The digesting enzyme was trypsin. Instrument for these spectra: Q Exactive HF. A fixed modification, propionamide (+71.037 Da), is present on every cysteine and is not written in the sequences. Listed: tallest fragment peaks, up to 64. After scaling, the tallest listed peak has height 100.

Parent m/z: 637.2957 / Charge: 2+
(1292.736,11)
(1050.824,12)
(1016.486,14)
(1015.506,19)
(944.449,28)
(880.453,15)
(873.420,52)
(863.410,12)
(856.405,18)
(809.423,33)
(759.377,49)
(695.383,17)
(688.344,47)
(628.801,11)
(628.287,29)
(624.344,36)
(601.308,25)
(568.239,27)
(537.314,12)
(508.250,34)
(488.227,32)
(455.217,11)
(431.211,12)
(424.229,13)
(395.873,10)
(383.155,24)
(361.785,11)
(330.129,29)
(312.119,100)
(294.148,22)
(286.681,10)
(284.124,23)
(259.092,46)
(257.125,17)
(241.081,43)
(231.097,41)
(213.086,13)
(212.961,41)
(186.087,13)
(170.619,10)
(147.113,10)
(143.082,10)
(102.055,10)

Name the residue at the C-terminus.
Residue: lysine (K).

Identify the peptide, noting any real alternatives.
EEAANASLGHM[+15.9949]K (99%)

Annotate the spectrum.
147.113 → y1
294.148 → y2
431.211 → y3
488.227 → y4
601.308 → y5
688.344 → y6
759.377 → y7
873.420 → y8
944.449 → y9
1015.506 → y10
508.250 → y10²⁺
259.092 → b2
330.129 → b3
424.229 → y4-CH4SO
537.314 → y5-CH4SO
624.344 → y6-CH4SO
695.383 → y7-CH4SO
809.423 → y8-CH4SO
856.405 → y8-NH3
241.081 → b2-H2O
312.119 → b3-H2O
383.155 → b4-H2O
568.239 → b6-H2O
102.055 → a1
231.097 → a2
628.287 → p-H2O²⁺
143.082 → AA internal
186.087 → AN internal
257.125 → AAN internal